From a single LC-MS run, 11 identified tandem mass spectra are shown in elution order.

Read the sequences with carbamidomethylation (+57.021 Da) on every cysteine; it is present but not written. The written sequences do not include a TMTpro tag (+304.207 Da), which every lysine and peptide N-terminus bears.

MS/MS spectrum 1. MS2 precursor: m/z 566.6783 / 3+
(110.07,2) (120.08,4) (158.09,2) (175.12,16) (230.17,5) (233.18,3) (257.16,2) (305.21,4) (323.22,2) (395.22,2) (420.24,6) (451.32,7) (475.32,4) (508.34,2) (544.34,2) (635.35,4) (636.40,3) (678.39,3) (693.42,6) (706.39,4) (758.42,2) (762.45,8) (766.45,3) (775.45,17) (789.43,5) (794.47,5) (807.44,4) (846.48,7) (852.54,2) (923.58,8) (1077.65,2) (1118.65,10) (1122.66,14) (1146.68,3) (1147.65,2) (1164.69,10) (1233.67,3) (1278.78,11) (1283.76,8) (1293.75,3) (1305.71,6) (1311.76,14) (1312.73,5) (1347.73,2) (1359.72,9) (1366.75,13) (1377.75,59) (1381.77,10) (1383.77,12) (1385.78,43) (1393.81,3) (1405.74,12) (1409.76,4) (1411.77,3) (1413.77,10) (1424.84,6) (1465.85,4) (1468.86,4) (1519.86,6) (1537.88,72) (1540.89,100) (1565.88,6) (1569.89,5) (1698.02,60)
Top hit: DKAPGSFIVR (secure)
Chemical formula: C65[13C]14H130N16[15N]4O20 | Taxon: Rattus norvegicus | Precursor neutral mass: 1697.013 Da
Fragment annotation: 1698.02 -> p, 775.45 -> y7, 175.12 -> y1, 1311.76 -> b7, 1278.78 -> y9, 1164.69 -> b6, 1283.76 -> a7, 923.58 -> b3, 846.48 -> y8, 420.24 -> b1, 1424.84 -> b8, 120.08 -> imm(F), 305.21 -> tag ion, 1146.68 -> b6-H2O, 1293.75 -> b7-H2O, 678.39 -> y6, 1077.65 -> b5, 158.09 -> y1-NH3, 758.42 -> y7-NH3, 257.16 -> y2-NH3, 852.54 -> b2

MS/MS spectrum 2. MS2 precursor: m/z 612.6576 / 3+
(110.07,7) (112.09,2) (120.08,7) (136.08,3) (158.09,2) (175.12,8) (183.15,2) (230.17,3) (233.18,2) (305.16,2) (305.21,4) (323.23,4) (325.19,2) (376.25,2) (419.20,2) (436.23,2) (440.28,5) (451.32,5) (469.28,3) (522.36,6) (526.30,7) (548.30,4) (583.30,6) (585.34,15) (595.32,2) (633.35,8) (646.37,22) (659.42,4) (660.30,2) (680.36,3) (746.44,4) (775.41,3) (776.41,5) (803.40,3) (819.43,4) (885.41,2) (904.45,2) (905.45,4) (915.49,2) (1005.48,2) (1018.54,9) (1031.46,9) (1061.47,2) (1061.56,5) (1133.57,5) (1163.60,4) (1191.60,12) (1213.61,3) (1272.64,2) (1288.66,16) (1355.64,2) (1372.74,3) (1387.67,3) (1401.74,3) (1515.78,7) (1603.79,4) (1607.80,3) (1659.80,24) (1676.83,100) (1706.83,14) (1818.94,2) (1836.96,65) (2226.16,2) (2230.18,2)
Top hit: QDRDLEEPINFR (secure)
Chemical formula: C73[13C]7H127N21[15N]2O26 | Taxon: Rattus norvegicus | Precursor neutral mass: 1834.951 Da
Fragment annotation: 646.37 -> y5, 1288.66 -> y10, 175.12 -> y1, 120.08 -> imm(F), 1061.56 -> b6, 305.21 -> tag ion, 548.30 -> b2, 819.43 -> b4, 775.41 -> y6, 419.20 -> y3-NH3, 305.16 -> y2-NH3, 158.09 -> y1-NH3, 436.23 -> y3, 904.45 -> y7, 112.09 -> imm(R-NH3), 915.49 -> b5-NH3

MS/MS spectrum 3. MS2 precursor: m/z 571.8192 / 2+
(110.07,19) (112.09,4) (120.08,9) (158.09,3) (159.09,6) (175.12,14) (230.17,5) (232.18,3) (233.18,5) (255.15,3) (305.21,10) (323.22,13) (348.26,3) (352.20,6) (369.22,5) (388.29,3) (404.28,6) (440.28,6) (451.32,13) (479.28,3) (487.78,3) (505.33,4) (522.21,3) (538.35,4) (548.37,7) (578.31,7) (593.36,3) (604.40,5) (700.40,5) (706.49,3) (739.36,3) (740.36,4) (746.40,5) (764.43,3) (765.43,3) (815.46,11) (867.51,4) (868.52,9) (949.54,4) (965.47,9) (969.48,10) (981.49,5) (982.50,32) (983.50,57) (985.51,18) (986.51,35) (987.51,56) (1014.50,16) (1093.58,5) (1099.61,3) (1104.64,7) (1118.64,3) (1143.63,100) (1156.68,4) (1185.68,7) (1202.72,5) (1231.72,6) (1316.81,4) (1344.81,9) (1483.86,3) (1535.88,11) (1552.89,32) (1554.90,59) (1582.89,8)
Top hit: VTVCFGR (probable)
Chemical formula: C44[13C]7H84N12[15N]2O13S | Precursor neutral mass: 1141.624 Da
Fragment annotation: 175.12 -> y1, 305.21 -> tag ion, 120.08 -> imm(F), 404.28 -> b1, 604.40 -> b3, 505.33 -> b2, 112.09 -> imm(R-NH3), 158.09 -> y1-NH3, 764.43 -> b4, 739.36 -> y6, 522.21 -> y4-NH3

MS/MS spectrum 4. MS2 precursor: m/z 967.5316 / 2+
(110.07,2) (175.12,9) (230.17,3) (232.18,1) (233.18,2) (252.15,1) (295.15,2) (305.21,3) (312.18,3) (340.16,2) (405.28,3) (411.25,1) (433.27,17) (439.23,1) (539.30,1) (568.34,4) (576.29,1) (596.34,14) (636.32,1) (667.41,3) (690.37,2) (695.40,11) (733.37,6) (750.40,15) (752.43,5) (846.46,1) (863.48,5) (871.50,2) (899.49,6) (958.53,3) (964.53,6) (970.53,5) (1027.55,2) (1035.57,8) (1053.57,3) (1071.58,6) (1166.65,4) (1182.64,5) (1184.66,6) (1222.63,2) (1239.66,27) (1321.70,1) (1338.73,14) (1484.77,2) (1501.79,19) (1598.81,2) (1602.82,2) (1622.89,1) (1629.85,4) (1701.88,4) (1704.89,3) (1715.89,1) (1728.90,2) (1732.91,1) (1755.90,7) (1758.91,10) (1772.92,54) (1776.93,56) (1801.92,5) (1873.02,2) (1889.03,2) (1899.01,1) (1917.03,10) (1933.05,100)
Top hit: QYVGFATLPNQVHR (secure)
Chemical formula: C82[13C]7H137N23[15N]2O23 | Precursor neutral mass: 1933.049 Da
Fragment annotation: 1239.66 -> y11, 1501.79 -> y13, 433.27 -> b1, 750.40 -> y6, 596.34 -> b2, 1338.73 -> y12, 695.40 -> b3, 175.12 -> y1, 1035.57 -> y9, 733.37 -> y6-NH3, 964.53 -> y8, 1184.66 -> b8, 1071.58 -> b7, 899.49 -> b5, 970.53 -> b6, 1182.64 -> y10, 752.43 -> b4, 863.48 -> y7, 1166.65 -> b8-H2O, 568.34 -> a2, 667.41 -> a3, 405.28 -> a1, 305.21 -> tag ion, 312.18 -> y2, 958.53 -> p-H2O²⁺, 1053.57 -> b7-H2O, 871.50 -> a5, 1222.63 -> y11-NH3, 295.15 -> y2-NH3, 110.07 -> imm(H), 340.16 -> internal-PNQ, 1484.77 -> y13-NH3, 636.32 -> y5-NH3, 439.23 -> internal-PNQV, 411.25 -> y3, 576.29 -> internal-PNQVH, 539.30 -> y4, 1622.89 -> b12, 1321.70 -> y12-NH3, 846.46 -> y7-NH3

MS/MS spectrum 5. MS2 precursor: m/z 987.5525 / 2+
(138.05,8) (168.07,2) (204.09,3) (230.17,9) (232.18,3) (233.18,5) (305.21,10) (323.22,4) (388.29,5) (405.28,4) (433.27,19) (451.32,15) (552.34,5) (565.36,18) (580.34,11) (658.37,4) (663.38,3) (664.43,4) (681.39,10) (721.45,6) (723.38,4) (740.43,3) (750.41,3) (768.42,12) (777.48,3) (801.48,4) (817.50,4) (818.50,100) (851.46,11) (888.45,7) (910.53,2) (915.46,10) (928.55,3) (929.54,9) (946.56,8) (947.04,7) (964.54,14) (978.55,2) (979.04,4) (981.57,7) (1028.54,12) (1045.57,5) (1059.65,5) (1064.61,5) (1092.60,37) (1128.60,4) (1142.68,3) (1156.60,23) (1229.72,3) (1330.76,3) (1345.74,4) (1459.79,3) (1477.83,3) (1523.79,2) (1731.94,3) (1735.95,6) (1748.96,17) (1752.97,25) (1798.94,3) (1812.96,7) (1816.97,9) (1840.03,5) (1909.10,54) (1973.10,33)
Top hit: QFTSM[Oxidation]LQPGVNK (secure)
Chemical formula: C75[13C]14H146N18[15N]4O25S | Taxon: Rattus norvegicus | Precursor neutral mass: 1973.090 Da
Fragment annotation: 818.50 -> y5, 1092.60 -> b7-CH4SO, 1156.60 -> b7, 433.27 -> b1, 565.36 -> y2, 451.32 -> y1, 964.54 -> b6-CH4SO, 1028.54 -> b6, 768.42 -> b4, 580.34 -> b2, 851.46 -> b5-CH4SO, 915.46 -> b5, 681.39 -> b3, 305.21 -> tag ion, 929.54 -> y6-NH3, 946.56 -> y6, 721.45 -> y4, 552.34 -> a2, 1059.65 -> y7, 801.48 -> y5-NH3, 405.28 -> a1, 1128.60 -> a7, 979.04 -> p-NH3²⁺, 664.43 -> y3, 1345.74 -> b10-CH4SO, 1477.83 -> y11-CH4SO, 1459.79 -> b11-CH4SO, 663.38 -> b3-H2O, 1330.76 -> y10-CH4SO, 1142.68 -> y8-CH4SO, 740.43 -> a4, 1229.72 -> y9-CH4SO, 750.41 -> b4-H2O, 1523.79 -> b11, 978.55 -> p-H2O²⁺

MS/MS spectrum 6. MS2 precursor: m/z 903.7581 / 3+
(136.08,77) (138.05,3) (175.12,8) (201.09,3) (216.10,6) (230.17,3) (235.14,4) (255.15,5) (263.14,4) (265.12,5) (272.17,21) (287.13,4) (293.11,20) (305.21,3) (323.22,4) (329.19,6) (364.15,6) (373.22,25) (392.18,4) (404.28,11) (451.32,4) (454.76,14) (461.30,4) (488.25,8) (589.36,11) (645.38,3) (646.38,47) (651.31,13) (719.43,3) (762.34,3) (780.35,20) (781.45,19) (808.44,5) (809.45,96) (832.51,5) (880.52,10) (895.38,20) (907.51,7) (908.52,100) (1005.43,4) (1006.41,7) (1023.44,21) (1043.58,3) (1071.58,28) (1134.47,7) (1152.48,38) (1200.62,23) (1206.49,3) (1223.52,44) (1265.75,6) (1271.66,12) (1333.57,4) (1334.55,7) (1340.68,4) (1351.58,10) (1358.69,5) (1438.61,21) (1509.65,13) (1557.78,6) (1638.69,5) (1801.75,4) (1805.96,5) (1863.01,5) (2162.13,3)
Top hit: VGQGYVYEASQAEQDEYDTPR (secure)
Chemical formula: C111[13C]7H174N28[15N]2O43 | Taxon: Rattus norvegicus | Precursor neutral mass: 2708.252 Da
Fragment annotation: 908.52 -> b6, 809.45 -> b5, 136.08 -> imm(Y), 646.38 -> b4, 1223.52 -> y10, 1152.48 -> y9, 1071.58 -> b7, 373.22 -> y3, 1200.62 -> b8, 1023.44 -> y8, 1438.61 -> y12, 272.17 -> y2, 780.35 -> y6, 293.11 -> internal-YE, 895.38 -> y7, 781.45 -> a5, 651.31 -> y5, 1509.65 -> y13, 1271.66 -> b9, 404.28 -> b1, 589.36 -> b3, 1351.58 -> y11, 880.52 -> a6, 175.12 -> y1, 488.25 -> y4, 1134.47 -> y9-H2O, 1334.55 -> y11-NH3, 1006.41 -> y8-NH3, 1557.78 -> b12, 216.10 -> internal-SQ, 364.15 -> internal-YEA, 265.12 -> internal-YE-CO, 1638.69 -> y14, 1358.69 -> b10, 255.15 -> y2-NH3, 1333.57 -> y11-H2O, 235.14 -> internal-YV-CO, 263.14 -> internal-YV, 1801.75 -> y15, 1340.68 -> b10-H2O, 392.18 -> internal-VYE, 287.13 -> internal-ASQ, 461.30 -> b2, 1005.43 -> y8-H2O, 201.09 -> internal-EA, 762.34 -> y6-H2O, 305.21 -> tag ion, 1043.58 -> a7, 1206.49 -> y10-NH3

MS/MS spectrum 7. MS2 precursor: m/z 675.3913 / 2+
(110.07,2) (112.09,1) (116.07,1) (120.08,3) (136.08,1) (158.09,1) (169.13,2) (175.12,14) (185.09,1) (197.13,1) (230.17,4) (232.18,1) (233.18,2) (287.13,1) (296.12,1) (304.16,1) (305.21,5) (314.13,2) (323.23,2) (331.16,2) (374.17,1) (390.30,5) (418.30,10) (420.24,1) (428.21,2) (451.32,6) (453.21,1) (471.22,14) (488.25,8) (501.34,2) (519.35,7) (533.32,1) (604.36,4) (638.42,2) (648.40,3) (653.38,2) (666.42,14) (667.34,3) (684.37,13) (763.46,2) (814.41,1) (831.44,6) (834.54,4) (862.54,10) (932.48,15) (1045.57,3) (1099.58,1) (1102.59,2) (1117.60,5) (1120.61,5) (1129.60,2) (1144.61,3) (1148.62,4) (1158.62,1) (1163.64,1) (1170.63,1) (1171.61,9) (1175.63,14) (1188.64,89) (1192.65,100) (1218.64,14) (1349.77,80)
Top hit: LTFPVPSER (secure)
Chemical formula: C56[13C]7H101N13[15N]2O17 | Taxon: Rattus norvegicus | Precursor neutral mass: 1348.768 Da
Fragment annotation: 1349.77 -> p, 932.48 -> y8, 471.22 -> y4-NH3, 175.12 -> y1, 666.42 -> b3, 684.37 -> y6, 862.54 -> b5, 418.30 -> b1, 488.25 -> y4, 519.35 -> b2, 831.44 -> y7, 390.30 -> a1, 305.21 -> tag ion, 834.54 -> a5, 648.40 -> b3-H2O, 667.34 -> y6-NH3, 120.08 -> imm(F), 638.42 -> a3, 763.46 -> b4, 501.34 -> b2-H2O, 314.13 -> internal-PSE, 296.12 -> internal-PSE-H2O, 158.09 -> y1-NH3, 304.16 -> y2, 287.13 -> y2-NH3, 374.17 -> y3-NH3, 112.09 -> imm(R-NH3), 814.41 -> y7-NH3

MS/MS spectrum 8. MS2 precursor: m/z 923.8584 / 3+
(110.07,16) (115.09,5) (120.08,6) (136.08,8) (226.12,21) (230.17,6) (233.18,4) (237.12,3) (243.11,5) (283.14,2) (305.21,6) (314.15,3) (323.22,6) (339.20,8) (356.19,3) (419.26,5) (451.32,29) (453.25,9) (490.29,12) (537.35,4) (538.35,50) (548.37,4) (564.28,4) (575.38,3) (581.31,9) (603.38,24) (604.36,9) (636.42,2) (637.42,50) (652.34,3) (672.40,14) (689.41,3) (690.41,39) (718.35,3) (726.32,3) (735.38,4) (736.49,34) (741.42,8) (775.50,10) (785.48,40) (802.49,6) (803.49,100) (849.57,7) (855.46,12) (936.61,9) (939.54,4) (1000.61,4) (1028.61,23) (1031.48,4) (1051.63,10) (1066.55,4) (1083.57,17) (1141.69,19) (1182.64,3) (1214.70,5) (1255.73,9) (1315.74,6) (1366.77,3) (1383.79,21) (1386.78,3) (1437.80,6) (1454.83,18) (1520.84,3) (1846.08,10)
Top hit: NAISLPQLNQATYDSLVVSK (secure)
Chemical formula: C111[13C]14H207N27[15N]4O38 | Taxon: Rattus norvegicus | Precursor neutral mass: 2768.553 Da
Fragment annotation: 803.49 -> b5, 538.35 -> y2, 637.42 -> y3, 785.48 -> b5-H2O, 690.41 -> b4, 736.49 -> y4, 451.32 -> y1, 603.38 -> b3, 1028.61 -> b7, 1383.79 -> b10, 226.12 -> internal-PQ, 1141.69 -> b8, 1454.83 -> b11, 672.40 -> b4-H2O, 490.29 -> b2, 1051.63 -> y7, 775.50 -> a5, 1255.73 -> b9, 453.25 -> internal-PQLN, 936.61 -> y6, 581.31 -> internal-PQLNQ, 339.20 -> internal-LPQ, 136.08 -> imm(Y), 849.57 -> y5, 1315.74 -> y9, 1437.80 -> b11-NH3, 305.21 -> tag ion, 419.26 -> b1, 243.11 -> internal-NQ, 1214.70 -> y8, 1000.61 -> a7, 652.34 -> internal-PQLNQA, 1366.77 -> b10-NH3, 575.38 -> a3, 314.15 -> internal-NQA, 356.19 -> internal-QLN, 1386.78 -> y10

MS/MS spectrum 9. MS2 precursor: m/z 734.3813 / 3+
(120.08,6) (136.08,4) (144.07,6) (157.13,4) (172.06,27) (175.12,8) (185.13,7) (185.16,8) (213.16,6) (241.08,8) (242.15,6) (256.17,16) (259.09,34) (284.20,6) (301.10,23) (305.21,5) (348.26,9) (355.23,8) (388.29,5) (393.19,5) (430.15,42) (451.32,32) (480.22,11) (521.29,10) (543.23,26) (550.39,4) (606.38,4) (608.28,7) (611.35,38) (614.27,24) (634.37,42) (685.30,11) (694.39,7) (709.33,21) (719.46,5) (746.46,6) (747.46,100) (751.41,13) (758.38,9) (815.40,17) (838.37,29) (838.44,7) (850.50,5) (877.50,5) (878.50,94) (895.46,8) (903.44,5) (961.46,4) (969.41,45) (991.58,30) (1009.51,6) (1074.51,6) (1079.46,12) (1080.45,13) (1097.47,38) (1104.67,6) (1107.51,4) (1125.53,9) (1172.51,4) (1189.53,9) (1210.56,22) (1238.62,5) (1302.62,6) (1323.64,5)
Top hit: SELLMIIQMETQSSMR (secure)
Chemical formula: C86[13C]7H162N22[15N]2O30S3 | Precursor neutral mass: 2200.122 Da
Fragment annotation: 747.46 -> b4, 878.50 -> b5, 969.41 -> y8, 634.37 -> b3, 1097.47 -> y9, 991.58 -> b6, 838.37 -> y7, 1210.56 -> y10, 709.33 -> y6, 1080.45 -> y9-NH3, 1079.46 -> y9-H2O, 480.22 -> y4, 521.29 -> b2, 355.23 -> internal-IIQ, 175.12 -> y1, 608.28 -> y5, 1104.67 -> b7, 242.15 -> internal-IQ, 305.21 -> tag ion, 1323.64 -> y11, 850.50 -> a5, 719.46 -> a4, 393.19 -> y3, 606.38 -> a3

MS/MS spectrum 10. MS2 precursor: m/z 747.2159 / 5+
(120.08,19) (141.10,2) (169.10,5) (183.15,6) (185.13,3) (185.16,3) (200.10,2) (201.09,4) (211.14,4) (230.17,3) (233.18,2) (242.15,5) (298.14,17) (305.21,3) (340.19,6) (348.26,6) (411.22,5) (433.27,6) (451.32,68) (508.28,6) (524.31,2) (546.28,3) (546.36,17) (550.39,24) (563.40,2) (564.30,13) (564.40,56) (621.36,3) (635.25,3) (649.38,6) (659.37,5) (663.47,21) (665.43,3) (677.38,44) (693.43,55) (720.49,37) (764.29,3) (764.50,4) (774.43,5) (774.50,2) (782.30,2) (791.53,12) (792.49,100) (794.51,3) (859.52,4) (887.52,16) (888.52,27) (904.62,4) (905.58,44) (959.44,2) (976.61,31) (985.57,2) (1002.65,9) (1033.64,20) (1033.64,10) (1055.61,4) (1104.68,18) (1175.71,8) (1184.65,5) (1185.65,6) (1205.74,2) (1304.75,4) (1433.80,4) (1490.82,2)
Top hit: DGSIPLPAEILAGGCAGGSQVIFTNPLEIVK (probable)
Chemical formula: C155[13C]14H277N37[15N]4O50S | Taxon: Rattus norvegicus | Precursor neutral mass: 3731.043 Da
Fragment annotation: 451.32 -> y1, 677.38 -> b4, 550.39 -> y2, 663.47 -> y3, 120.08 -> imm(F), 298.14 -> internal-PAE, 887.52 -> b6, 564.30 -> b3, 1002.65 -> y6, 340.19 -> internal-PLE, 649.38 -> a4, 508.28 -> internal-PLPAE, 1185.65 -> b9 isotope, 242.15 -> internal-LAG, 774.43 -> b5, 1184.65 -> b9, 411.22 -> internal-LPAE, 659.37 -> b4-H2O, 859.52 -> a6, 1055.61 -> b8, 305.21 -> tag ion, 621.36 -> internal-PLPAEI, 546.28 -> b3-H2O, 524.31 -> internal-PAEIL, 774.50 -> y4-H2O

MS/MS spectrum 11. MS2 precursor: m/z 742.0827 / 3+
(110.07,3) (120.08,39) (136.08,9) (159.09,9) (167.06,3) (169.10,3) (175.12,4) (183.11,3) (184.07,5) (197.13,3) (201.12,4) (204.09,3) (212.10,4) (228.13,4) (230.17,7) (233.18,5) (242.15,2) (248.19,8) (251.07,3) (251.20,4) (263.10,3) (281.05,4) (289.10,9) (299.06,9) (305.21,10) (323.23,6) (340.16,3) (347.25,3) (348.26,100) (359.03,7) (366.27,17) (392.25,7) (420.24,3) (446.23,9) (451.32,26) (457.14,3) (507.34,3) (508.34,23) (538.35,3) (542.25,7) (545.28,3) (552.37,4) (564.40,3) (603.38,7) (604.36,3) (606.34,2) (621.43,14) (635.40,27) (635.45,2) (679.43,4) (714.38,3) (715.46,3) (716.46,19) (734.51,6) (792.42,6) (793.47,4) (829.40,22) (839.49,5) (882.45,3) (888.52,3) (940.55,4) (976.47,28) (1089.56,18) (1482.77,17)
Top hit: DFFDFICQLILGK (secure)
Chemical formula: C93[13C]14H164N18[15N]4O26S | Taxon: Rattus norvegicus | Precursor neutral mass: 2223.226 Da
Fragment annotation: 120.08 -> imm(F), 976.47 -> b5, 451.32 -> y1, 508.34 -> y2, 829.40 -> b4, 1089.56 -> b6, 621.43 -> y3, 305.21 -> tag ion, 392.25 -> a1, 734.51 -> y4, 714.38 -> b3, 420.24 -> b1

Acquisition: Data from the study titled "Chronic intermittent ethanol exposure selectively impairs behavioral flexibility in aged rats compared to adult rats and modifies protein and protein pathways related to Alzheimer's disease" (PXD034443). Organism: Rattus norvegicus. Conditions of this sample: material: hippocampus; time: aged (70 weeks old at start); tmt mix: ethanol gavage and water gavage rats; fraction: 11. The protease used was trypsin. Acquisition was done on Q Exactive HF.